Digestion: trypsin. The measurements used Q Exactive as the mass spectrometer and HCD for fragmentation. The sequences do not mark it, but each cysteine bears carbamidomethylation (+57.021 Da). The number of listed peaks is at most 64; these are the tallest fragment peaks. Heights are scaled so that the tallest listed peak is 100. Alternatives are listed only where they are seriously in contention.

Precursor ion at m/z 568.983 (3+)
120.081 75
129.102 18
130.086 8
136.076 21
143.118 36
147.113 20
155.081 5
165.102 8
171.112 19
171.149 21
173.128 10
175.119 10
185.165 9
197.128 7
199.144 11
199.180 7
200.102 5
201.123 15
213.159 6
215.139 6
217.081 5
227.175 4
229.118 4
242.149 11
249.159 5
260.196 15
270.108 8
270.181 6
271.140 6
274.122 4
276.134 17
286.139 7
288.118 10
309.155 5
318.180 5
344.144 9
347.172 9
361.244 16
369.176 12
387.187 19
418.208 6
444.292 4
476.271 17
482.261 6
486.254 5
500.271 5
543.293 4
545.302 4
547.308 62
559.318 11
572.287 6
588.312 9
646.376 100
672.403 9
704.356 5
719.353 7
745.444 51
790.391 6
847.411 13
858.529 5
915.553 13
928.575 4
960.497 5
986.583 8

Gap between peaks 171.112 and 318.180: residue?
The step is 147.068; phenylalanine (F) has residue mass 147.068 and matches it.

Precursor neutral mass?
Subtract 1.00728 from the m/z and multiply the result by 3: 1703.927 Da.

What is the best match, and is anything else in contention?
GLFQAAMAGLVVADTIK
Match probability: 99%

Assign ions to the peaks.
{"120.081": "imm(F)", "129.102": "y1-H2O", "130.086": "y1-NH3", "143.118": "a2", "147.113": "y1", "171.112": "b2", "171.149": "internal-VV-CO", "185.165": "internal-LV-CO", "197.128": "internal-TI-H2O", "199.144": "internal-VV", "200.102": "internal-QA", "213.159": "internal-LV", "215.139": "internal-TI", "217.081": "internal-DT", "242.149": "internal-AGL", "260.196": "y2", "270.108": "internal-ADT-H2O", "270.181": "internal-GLV", "271.140": "internal-QAA", "274.122": "internal-AAM", "276.134": "internal-FQ", "286.139": "internal-VAD", "288.118": "internal-ADT", "318.180": "b3", "347.172": "internal-FQA", "361.244": "y3", "387.187": "internal-VADT", "418.208": "internal-FQAA", "476.271": "y4", "547.308": "y5", "559.318": "y11++", "588.312": "b6", "646.376": "y6", "719.353": "b7", "745.444": "y7", "790.391": "b8", "847.411": "b9", "858.529": "y8", "915.553": "y9", "960.497": "b10", "986.583": "y10"}

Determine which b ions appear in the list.
b2, b3, b6, b7, b8, b9 and b10.

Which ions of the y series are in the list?
y1, y2, y3, y4, y5, y6, y7, y8, y9, y10 and y11.